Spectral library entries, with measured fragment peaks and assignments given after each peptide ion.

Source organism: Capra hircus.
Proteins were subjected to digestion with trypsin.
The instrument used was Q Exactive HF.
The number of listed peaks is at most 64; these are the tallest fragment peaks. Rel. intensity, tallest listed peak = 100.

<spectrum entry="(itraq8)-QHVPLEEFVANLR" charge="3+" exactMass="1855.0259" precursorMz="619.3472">
<x>102.055 110.071 136.075 139.086 141.091 143.103 145.100 147.109 149.116 153.107 158.092 159.104 175.119 183.149 200.139 201.183 203.183 209.139 211.144 219.192 221.194 243.134 259.091 263.153 263.669 271.177 271.669 277.118 285.164 285.666 304.224 305.207 321.202 322.234 335.202 340.187 372.177 385.221 402.245 405.271 406.161 417.276 418.293 432.267 433.267 451.313 469.232 473.285 542.331 552.312 569.320 570.325 572.353 588.301 616.295 641.397 669.396 715.362 719.422 848.463 959.495 977.503 1090.589 1187.643</x>
<int>2.4 96.3 3.3 2.2 4.8 2.5 4.5 8.0 2.7 2.7 2.7 3.3 10.6 32.1 2.4 5.1 4.2 2.9 14.2 5.0 4.1 3.1 3.6 2.2 2.9 4.0 14.0 2.3 3.3 27.3 2.4 9.6 4.5 3.7 3.8 10.3 2.6 4.1 3.0 7.5 3.4 2.1 2.7 5.7 100.0 9.1 8.2 8.6 21.8 2.5 3.0 38.2 10.4 3.3 3.7 6.0 8.2 2.6 15.1 16.2 3.8 21.9 13.3 30.7</int>
<ann>"E immonium" "H immonium" "" "" "" "" "" "" "" "" "y(1)-NH3" "" "y(1)" "int(PL-CO)" "" "" "" "" "int(PL)" "" "" "int(LE)" "int(EE)" "" "" "y(2)-NH3" "" "int(EF)" "" "b(2)^2" "" "" "" "" "b(3)^2" "int(PLE)" "int(LEE)" "y(3)-NH3" "y(3)" "a(1)" "int(EEF)" "" "" "" "b(1)" "" "int(PLEE)" "y(4)" "a(2)" "b(2)-H2O" "b(7)^2" "b(2)" "y(5)" "" "int(PLEEF)" "a(3)" "b(3)" "int(PLEEFV)" "y(6)" "y(7)" "y(8)-H2O" "y(8)" "y(9)" "y(10)"</ann>
</spectrum>
Conf.: 0.99